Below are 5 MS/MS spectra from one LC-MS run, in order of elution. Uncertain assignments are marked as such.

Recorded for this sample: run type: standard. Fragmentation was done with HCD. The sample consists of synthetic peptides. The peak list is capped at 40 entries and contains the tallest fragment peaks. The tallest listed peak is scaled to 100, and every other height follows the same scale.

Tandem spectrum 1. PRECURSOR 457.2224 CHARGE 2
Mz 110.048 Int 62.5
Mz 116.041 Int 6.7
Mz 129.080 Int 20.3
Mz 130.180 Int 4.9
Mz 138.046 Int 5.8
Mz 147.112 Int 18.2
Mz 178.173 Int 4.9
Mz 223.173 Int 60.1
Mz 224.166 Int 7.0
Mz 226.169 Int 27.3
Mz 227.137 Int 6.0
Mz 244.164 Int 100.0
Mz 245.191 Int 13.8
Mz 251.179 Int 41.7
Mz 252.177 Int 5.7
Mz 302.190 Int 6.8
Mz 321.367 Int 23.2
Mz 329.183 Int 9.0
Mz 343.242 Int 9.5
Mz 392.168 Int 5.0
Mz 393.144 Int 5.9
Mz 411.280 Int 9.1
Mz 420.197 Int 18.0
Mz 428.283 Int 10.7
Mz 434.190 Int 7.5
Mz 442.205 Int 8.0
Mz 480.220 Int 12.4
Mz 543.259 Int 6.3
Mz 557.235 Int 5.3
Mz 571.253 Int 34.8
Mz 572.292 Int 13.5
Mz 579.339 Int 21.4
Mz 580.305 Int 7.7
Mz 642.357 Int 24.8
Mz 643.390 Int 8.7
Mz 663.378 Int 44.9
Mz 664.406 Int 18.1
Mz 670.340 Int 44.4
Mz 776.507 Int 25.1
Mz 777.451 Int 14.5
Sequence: HIC[Carbamidomethyl]C[Carbamidomethyl]VPK
Estimated confidence: 0.80
Annotated peaks: y1 147.112 | y2-NH3 227.137 | y2 244.164

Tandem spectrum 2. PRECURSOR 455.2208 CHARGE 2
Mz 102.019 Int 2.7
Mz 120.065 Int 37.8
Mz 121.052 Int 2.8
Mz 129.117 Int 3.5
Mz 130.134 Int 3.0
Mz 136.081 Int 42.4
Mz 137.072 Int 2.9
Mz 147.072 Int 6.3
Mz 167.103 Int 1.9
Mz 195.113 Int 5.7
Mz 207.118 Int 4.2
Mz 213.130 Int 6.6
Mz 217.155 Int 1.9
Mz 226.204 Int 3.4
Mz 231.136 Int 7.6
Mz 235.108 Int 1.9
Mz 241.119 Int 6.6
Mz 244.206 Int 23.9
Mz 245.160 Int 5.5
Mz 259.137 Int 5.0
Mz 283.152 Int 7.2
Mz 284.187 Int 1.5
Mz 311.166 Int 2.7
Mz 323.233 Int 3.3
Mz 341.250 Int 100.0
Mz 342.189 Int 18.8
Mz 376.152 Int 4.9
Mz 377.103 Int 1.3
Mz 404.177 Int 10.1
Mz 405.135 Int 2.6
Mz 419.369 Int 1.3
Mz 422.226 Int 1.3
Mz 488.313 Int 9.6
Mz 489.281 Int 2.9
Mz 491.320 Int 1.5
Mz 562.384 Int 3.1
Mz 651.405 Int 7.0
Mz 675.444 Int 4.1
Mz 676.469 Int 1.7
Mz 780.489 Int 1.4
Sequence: EEYFPPK
Estimated confidence: 0.60
Annotated peaks: no ion series assigned

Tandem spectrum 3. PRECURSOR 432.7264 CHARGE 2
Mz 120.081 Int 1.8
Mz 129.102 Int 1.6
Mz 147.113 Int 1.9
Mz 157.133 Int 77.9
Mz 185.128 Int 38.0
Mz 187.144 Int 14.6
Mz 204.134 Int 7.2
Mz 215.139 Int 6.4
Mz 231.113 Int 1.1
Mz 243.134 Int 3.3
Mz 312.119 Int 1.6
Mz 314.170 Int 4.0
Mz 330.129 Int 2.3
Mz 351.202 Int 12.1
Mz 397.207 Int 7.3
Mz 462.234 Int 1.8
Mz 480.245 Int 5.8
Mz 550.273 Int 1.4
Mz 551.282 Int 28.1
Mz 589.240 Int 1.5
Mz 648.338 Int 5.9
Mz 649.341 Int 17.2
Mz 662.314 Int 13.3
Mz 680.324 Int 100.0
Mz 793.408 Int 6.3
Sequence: ALEAEFGK
Estimated confidence: 0.99
Calculated monoisotopic mass: 863.4389 Da; Precursor mass error: -0.7 ppm; Matched intensity: 88%
Annotated peaks: Imm-F 120.081 | y1-H2O 129.102 | y1 147.113 | a2 157.133 | b2 185.128 | y2 204.134 | int LE-CO 215.139 | int LE 243.134 | int EAE-H2O 312.119 | b3 314.170 | int EAE 330.129 | y3 351.202 | y7++ 397.207 | y4-H2O 462.234 | y4 480.245 | y5 551.282 | y6-H2O 662.314 | y6 680.324 | y7 793.408

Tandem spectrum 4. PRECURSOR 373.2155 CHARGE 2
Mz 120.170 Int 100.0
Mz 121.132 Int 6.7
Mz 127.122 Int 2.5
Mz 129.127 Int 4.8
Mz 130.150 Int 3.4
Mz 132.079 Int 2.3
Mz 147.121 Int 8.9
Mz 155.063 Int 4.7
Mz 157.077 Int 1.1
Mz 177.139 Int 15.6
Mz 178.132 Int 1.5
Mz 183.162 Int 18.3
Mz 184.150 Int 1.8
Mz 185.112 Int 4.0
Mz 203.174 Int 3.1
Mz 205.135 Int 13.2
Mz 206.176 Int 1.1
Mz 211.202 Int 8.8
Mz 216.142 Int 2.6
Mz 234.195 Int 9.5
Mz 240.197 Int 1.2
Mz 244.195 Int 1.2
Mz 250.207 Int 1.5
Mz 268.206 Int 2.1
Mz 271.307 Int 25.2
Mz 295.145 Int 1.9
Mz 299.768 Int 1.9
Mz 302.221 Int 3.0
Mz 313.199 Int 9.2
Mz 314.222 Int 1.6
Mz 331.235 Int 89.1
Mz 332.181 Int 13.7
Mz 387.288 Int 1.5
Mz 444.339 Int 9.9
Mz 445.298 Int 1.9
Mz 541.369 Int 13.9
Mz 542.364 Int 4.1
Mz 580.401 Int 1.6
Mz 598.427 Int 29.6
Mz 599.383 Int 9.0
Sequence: FGPLPSK
Estimated confidence: 0.60
Annotated peaks: no ion series assigned

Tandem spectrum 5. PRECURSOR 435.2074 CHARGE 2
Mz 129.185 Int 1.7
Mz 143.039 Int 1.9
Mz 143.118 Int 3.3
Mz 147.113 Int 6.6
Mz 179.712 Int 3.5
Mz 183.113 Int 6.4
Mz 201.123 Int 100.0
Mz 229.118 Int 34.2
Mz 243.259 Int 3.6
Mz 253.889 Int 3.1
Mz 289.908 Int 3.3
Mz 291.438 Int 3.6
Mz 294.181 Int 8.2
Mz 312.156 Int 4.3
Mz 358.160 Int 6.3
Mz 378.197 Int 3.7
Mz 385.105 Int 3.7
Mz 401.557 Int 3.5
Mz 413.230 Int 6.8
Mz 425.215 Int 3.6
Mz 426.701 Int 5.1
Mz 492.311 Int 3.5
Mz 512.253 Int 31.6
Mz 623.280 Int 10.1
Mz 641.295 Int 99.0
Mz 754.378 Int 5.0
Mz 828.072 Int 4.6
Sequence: DLESMFK
Estimated confidence: 0.99
Calculated monoisotopic mass: 868.4001 Da; Precursor mass error: +0.2 ppm; Matched intensity: 81%
Annotated peaks: y1 147.113 | a2 201.123 | b2 229.118 | y2 294.181 | b3 358.160 | y4 512.253 | y5-H2O 623.280 | y5 641.295 | y6 754.378